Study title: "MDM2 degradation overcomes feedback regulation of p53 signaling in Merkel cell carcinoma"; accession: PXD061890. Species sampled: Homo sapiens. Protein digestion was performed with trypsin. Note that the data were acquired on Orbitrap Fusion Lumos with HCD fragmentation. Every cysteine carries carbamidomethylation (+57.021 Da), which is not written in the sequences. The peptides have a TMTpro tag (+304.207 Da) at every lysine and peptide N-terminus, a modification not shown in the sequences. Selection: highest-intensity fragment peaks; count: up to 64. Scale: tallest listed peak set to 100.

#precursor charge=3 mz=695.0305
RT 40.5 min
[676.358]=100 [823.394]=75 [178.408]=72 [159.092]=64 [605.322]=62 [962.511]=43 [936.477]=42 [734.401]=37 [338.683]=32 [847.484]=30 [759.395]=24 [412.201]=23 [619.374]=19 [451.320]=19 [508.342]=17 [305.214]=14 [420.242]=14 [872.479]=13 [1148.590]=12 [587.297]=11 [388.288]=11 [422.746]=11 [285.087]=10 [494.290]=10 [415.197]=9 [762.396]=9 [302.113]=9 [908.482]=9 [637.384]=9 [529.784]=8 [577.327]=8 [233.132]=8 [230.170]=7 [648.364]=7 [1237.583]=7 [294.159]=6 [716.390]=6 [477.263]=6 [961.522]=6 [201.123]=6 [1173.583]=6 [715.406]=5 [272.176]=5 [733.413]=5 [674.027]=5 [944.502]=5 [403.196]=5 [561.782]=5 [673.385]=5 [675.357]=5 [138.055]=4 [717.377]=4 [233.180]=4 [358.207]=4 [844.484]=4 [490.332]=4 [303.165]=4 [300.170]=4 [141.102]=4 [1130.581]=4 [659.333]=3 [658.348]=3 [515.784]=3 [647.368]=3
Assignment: DGQAM[Oxidation]LWDLNE[Dehydrated]GK
Match confidence: 0.75
Other contenders: none close
What each peak is:
159.092 Imm-W
272.176 internal LW-CO
300.170 internal LW
302.113 internal WD
305.214 tag ion
358.207 y4-H2O^2+
415.197 internal LWD
420.242 b1
451.320 y1
477.263 b2
490.332 y2-H2O
508.342 y2
577.327 a3
605.322 b3
619.374 y3
648.364 a4
658.348 b4-H2O
659.333 b4-NH3
676.358 b4
715.406 y4-H2O
716.390 y4-NH3
733.413 y4
759.395 b5-CH4SO
823.394 b5
872.479 b6-CH4SO
908.482 a6
936.477 b6
944.502 y6-NH3
961.522 y6
1130.581 y7-NH3
1173.583 b8-CH4SO
1237.583 b8